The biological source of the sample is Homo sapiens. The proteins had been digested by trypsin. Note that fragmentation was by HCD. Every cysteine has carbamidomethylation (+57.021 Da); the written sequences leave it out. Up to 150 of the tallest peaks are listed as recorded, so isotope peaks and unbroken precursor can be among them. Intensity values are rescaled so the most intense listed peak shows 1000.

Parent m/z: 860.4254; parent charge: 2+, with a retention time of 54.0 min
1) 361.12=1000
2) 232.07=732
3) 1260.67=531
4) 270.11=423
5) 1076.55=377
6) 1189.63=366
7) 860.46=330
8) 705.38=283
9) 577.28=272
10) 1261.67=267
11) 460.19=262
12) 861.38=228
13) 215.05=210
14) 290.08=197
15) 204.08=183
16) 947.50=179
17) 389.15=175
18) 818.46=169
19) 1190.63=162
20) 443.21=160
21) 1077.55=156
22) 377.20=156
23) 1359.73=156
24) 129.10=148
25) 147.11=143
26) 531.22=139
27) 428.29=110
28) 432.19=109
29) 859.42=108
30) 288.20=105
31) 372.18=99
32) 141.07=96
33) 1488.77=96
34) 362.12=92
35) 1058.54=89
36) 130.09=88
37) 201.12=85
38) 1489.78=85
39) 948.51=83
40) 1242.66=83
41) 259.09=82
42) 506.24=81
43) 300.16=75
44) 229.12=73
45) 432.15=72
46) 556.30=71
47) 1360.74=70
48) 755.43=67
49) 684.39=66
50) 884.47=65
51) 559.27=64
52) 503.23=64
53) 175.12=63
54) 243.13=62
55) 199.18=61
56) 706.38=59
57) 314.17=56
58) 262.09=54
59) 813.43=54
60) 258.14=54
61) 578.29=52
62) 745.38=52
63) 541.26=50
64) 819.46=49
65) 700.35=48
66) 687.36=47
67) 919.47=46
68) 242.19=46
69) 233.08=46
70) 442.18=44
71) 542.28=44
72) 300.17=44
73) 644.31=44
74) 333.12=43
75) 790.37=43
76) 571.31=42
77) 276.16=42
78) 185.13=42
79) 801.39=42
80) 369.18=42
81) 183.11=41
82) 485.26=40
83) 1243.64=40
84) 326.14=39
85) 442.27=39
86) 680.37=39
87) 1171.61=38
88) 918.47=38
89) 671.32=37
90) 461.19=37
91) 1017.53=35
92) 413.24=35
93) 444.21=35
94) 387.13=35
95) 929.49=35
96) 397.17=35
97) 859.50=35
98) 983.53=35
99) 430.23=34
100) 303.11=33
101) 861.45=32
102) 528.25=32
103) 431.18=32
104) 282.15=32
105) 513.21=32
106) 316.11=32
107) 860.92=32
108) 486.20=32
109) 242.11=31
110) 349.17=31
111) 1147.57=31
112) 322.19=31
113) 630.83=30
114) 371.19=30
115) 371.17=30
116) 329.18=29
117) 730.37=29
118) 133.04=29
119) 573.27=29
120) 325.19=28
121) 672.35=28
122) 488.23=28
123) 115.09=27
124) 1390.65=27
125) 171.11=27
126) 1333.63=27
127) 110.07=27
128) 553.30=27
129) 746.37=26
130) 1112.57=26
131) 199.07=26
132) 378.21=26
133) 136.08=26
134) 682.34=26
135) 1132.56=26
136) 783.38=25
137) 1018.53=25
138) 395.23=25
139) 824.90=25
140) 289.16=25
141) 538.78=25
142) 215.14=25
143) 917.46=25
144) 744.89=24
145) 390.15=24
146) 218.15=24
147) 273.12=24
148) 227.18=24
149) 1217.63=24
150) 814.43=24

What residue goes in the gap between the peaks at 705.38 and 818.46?
That is a gap of 113.08, so it matches leucine or isoleucine (L/I) (residue mass 113.08).

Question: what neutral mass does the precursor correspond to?
1718.836 Da; that is (m/z − 1.00728) times 2.

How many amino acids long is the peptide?
Residues: 15.

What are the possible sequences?
ACEVALEEIKAETEK (prob. 99%)

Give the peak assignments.
147.11 (y1); 276.16 (y2); 377.20 (y3); 506.24 (y4); 577.28 (y5); 705.38 (y6); 818.46 (y7); 947.50 (y8); 1076.55 (y9); 538.78 (y9^2+); 1189.63 (y10); 1260.67 (y11); 630.83 (y11^2+); 1359.73 (y12); 680.37 (y12^2+); 1488.77 (y13); 744.89 (y13^2+); 824.90 (y14^2+); 232.07 (b2); 361.12 (b3); 460.19 (b4); 531.22 (b5); 644.31 (b6); 129.10 (y1-H2O); 130.09 (y1-NH3); 258.14 (y2-H2O); 488.23 (y4-H2O); 559.27 (y5-H2O); 687.36 (y6-H2O); 929.49 (y8-H2O); 1058.54 (y9-H2O); 1171.61 (y10-H2O); 1242.66 (y11-H2O); 1243.64 (y11-NH3); 442.18 (b4-H2O); 513.21 (b5-H2O); 204.08 (a2); 333.12 (a3); 432.19 (a4); 503.23 (a5); 171.11 (internal VA); 185.13 (internal AL); 201.12 (internal EV-CO); 215.14 (internal LE-CO); 229.12 (internal EV); 242.19 (internal IK); 243.13 (internal LE); 259.09 (internal EE); 262.09 (internal CE-CO); 282.15 (internal EVA-H2O); 290.08 (internal CE); 300.16 (internal EVA); 314.17 (internal ALE); 329.18 (internal KAE); 372.18 (internal LEE); 389.15 (internal CEV); 413.24 (internal EVAL); 430.23 (internal KAET); 431.18 (internal AETE); 442.27 (internal EIKA); 443.21 (internal ALEE); 485.26 (internal LEEI); 133.04 (imm C(cam)); 233.08 (b2 iso1); 362.12 (b3 iso1); 378.21 (y3 iso1); 390.15 (internal CEV iso1); 444.21 (internal ALEE iso1); 461.19 (b4 iso1); 578.29 (y5 iso1); 706.38 (y6 iso1); 819.46 (y7 iso1); 948.51 (y8 iso1); 1077.55 (y9 iso1); 1190.63 (y10 iso1); 1261.67 (y11 iso1); 1360.74 (y12 iso1); 1489.78 (y13 iso1)

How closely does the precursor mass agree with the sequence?
Using the theoretical m/z of 860.4271, one obtains an error of -2.0 ppm.

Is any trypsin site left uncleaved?
1, on the C-terminal side of K10.

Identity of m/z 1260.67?
What appears at m/z 1260.67 is y11, namely the last 11 residues (ALEEIKAETEK), charge 1+.